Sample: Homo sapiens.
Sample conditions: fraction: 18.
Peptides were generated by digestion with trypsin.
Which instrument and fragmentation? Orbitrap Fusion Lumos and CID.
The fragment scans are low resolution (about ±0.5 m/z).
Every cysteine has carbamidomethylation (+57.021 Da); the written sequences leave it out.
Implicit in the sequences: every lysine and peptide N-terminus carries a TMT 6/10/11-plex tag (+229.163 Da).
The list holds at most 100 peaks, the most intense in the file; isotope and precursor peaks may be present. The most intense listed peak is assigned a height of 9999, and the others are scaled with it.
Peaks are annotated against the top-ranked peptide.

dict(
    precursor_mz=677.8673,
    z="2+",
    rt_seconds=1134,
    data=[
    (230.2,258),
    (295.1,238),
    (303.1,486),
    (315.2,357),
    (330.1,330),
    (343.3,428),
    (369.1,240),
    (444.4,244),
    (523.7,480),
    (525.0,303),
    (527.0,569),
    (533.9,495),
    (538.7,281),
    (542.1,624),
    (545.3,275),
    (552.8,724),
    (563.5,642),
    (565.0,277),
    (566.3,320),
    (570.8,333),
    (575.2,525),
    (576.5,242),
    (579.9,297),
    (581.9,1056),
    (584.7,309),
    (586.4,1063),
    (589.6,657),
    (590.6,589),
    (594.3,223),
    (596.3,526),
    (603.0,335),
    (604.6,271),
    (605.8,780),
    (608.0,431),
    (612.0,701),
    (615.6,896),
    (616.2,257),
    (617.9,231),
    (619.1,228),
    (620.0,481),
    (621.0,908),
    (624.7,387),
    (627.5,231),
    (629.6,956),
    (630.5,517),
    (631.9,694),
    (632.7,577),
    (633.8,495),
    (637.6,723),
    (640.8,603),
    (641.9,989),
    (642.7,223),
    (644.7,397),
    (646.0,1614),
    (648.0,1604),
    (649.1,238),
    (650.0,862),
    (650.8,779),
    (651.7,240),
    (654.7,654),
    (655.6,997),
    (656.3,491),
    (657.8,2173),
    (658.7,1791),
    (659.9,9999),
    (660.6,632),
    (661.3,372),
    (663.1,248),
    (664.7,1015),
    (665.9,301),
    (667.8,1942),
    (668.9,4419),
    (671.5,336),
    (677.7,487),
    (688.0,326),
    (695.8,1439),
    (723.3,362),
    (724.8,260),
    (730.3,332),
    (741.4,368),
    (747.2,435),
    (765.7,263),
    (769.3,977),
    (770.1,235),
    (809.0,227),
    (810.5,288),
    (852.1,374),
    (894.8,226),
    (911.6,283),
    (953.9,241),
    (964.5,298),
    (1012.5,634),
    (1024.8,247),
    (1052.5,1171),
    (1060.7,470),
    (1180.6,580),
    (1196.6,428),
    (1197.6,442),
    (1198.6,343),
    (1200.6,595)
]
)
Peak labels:
y2+ +QR: 303.1
y5+ +PGE: 586.4
y6+ +H: 723.3
y7+ +S: 810.5
y9+ +TT: 1012.5
b1+ +L: 343.3
b2+ +T: 444.4
b3+ +T: 545.3
b5+ +SH: 769.3
b8+ +PGE: 1052.5
b9+ +Q: 1180.6
a1+: 315.2
parent-H2O++: 668.9
First choice: LTTSHPGEQR (very strong, 98%)
Mods: only the fixed ones; Formula: C54[13C]4H96N17[15N]O19; Calculated mass: 1353.7204 Da; Mass error: -0.2 ppm; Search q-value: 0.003; Stretches of unproven order: P6-E8